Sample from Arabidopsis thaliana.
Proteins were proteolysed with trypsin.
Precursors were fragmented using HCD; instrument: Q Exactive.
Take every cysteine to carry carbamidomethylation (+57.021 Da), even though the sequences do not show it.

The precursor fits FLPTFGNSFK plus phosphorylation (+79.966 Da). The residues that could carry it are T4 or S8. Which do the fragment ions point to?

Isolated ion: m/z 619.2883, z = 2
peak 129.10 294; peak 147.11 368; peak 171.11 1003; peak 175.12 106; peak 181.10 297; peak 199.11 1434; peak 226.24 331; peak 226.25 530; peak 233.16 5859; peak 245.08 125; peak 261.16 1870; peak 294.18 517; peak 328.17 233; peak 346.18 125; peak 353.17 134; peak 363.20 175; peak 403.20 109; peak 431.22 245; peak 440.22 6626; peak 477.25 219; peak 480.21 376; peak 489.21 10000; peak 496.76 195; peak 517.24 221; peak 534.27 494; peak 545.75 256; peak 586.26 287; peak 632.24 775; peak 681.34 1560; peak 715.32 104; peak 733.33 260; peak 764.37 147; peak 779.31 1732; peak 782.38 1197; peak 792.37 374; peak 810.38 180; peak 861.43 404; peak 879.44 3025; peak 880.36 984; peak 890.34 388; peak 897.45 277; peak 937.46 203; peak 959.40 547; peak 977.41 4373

The modification is assigned to S8: FLPTFGNS(+79.97)FK. The signal assigned to y5 at 632.24 and y6 at 779.31 is compatible with S8 and not with T4.

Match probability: 99%
Peak annotations: 129.10 [y1-H2O], 147.11 [y1], 171.11 [int PT-CO], 181.10 [int PT-H2O], 199.11 [int PT], 233.16 [a2], 261.16 [b2], 294.18 [y2], 328.17 [int PTF-H2O], 346.18 [int PTF], 363.20 [y3-H3PO4], 403.20 [int PTFG], 440.22 [y8-H3PO4²⁺], 477.25 [y4-H3PO4], 480.21 [y8-H2O²⁺], 489.21 [y8²⁺], 496.76 [y9-H3PO4²⁺], 517.24 [int PTFGN], 534.27 [y5-H3PO4], 545.75 [y9²⁺], 632.24 [y5], 681.34 [y6-H3PO4], 779.31 [y6], 782.38 [y7-H3PO4], 879.44 [y8-H3PO4], 880.36 [y7], 959.40 [y8-H2O], 977.41 [y8]